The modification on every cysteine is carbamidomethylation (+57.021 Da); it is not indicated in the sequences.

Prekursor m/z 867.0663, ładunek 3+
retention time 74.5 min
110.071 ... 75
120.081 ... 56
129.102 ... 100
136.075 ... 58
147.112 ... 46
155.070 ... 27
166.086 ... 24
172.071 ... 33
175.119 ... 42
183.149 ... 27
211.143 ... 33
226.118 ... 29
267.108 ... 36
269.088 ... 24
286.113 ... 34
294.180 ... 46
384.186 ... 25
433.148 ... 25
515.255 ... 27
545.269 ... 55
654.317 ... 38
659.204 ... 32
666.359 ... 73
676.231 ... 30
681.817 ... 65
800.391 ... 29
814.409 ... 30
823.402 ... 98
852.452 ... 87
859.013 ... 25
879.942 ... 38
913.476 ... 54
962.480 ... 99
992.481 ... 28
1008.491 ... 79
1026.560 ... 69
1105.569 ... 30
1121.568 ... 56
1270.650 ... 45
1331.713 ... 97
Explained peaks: immonium H 110.071 | immonium F 120.081 | y1 166.086 | b2 172.071 | b3-NH3 269.088 | b3 286.113 | b4 433.148 | y4 545.269 | int PAENNK 654.317 | b6-NH3 659.204 | b6 676.231 | y16(2+) 962.480 | y10 1270.650
Putative peptide: NGNM[Oxidation]NEPAENNKPELTWVHEIF
Conf.: 0.90
Modifications: oxidation on M4
Elemental formula: C113H167N31O38S
Calculated monoisotopic mass: 2598.1809 Da
Error: -1.5 ppm
Intensity explained: 30%
Bonds covered: 7 of 21
Specificity: one end was not made by the enzyme

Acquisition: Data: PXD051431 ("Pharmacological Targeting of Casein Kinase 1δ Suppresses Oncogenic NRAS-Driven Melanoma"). The biological material was derived from Homo sapiens. Conditions of this sample: material: cells; treatment: bait: FLAG-S-USP46; extract: tandem affinity purification (anti-FLAG then S-protein). Digest: trypsin. Mass spectrometer Q Exactive, fragmentation HCD.